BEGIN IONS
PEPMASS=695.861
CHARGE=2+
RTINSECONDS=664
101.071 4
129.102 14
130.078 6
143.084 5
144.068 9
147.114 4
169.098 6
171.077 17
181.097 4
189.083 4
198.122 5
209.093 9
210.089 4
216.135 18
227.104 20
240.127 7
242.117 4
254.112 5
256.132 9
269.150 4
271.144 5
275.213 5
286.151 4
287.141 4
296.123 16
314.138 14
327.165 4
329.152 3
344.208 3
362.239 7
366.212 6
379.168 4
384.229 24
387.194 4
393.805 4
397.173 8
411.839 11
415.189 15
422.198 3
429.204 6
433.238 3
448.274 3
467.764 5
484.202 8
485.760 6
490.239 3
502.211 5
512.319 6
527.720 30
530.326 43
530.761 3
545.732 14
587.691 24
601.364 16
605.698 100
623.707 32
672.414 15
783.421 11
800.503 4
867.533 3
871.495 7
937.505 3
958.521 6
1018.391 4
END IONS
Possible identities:
* (ac)-TTSTSAQAAPASKK - 99%
PTMs: acetylation on the N-terminus
Elemental formula: C57H99N17O23
Calculated mass: 1389.7100 Da
Explained intensity: 31%
From protein: ABC-type transporter, permease components (Cgl2459, Q8NMV5)
Position in protein: 2-15
Taxon: Corynebacterium glutamicum
Ions assigned: 101.07 is immonium Q | 129.10 is y(1)-H2O | 144.07 is b(1) | 147.11 is y(1) | 227.10 is b(2)-H2O | 275.21 is y(2) | 314.14 is b(3)-H2O | 327.17 is int(APAS) | 362.24 is y(3) | 415.19 is b(4)-H2O | 502.21 is b(5)-H2O | 512.32 is y(5)-H2O | 530.33 is y(5) | 601.36 is y(6) | 672.41 is y(7) | 783.42 is y(8)-NH3 | 871.50 is y(9) | 958.52 is y(10)

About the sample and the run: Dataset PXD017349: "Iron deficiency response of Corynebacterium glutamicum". This sample is of Corynebacterium glutamicum ATCC 13032 origin. Conditions of this sample: strain: ATCC 13032; genotype: wild type; material: cells; medium: glucose minimal medium; time: late exponential phase; treatment: regular iron; dose: 36 µM iron. Peptides were produced with trypsin as the protease. The experiment used TripleTOF 6600 as its mass spectrometer.